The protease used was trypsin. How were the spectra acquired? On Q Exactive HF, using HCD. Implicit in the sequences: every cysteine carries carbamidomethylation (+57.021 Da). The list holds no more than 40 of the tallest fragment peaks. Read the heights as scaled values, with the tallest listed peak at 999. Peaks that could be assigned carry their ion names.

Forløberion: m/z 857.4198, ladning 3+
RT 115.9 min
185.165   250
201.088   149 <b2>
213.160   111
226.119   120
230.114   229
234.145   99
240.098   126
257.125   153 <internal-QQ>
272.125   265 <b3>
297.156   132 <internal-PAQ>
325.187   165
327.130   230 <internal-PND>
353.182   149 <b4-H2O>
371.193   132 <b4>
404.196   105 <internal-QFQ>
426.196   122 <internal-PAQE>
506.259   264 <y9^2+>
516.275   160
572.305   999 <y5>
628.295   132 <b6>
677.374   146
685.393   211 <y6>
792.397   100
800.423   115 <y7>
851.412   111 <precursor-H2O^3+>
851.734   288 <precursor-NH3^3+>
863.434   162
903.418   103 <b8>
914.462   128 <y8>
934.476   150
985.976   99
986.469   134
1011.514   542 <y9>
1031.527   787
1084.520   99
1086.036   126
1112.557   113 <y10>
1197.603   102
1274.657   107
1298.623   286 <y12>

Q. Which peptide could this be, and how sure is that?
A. EAAVEQFQQQIGETPNDLPAQEK (confident)
Probably mixed in: VISGSQQHVNFVAATPAADNVAAFR (3+), giving b2 213.160, y6 677.374, y7 792.397, y8 863.434, y9 934.476, y10 1031.527, b11 1197.603, y13 1274.657